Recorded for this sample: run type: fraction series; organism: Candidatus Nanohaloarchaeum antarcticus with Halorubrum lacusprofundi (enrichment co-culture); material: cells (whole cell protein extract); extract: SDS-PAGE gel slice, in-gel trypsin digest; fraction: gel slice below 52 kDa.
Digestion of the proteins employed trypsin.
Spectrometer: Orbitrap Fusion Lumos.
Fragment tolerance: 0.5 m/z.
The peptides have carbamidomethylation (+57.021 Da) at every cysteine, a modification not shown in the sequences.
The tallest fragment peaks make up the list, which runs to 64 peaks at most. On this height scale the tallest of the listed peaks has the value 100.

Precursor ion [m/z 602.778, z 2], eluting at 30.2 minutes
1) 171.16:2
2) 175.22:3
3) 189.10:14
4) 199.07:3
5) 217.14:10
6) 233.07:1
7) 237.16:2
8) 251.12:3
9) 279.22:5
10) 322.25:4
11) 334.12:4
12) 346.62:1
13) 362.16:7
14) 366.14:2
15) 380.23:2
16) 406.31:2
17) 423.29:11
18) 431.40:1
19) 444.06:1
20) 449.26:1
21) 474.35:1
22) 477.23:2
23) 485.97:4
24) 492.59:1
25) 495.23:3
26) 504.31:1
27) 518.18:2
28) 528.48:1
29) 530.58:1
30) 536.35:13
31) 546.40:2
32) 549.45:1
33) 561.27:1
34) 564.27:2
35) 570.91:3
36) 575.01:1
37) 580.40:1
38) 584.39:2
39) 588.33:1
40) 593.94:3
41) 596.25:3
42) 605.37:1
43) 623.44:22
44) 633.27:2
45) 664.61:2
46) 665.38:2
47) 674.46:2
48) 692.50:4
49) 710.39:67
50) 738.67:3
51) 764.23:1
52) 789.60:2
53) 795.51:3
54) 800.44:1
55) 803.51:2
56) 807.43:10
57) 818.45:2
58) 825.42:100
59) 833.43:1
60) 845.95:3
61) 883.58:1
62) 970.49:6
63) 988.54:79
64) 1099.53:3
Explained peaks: {"y1": 175.22, "y2": 322.25, "y3": 423.29, "y4": 536.35, "y5": 623.44, "y6": 710.39, "y7": 825.42, "y8": 988.54, "b2": 217.14, "b3": 380.23, "b4": 495.23, "y6-18": 692.50, "y7-18": 807.43, "y8-18": 970.49, "b2-18": 199.07, "b3-18": 362.16, "b4-18": 477.23, "a2": 189.10, "prec-18^2": 593.94}
Likeliest peptide: DTYDSSLTFR
Confidence in the match: 99%
Modified residues: none; Intensity explained: 80%; Cleavages seen: 8 of 9; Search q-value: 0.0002; Observed mass: 1203.541 Da; Order taken from the database: D1-T2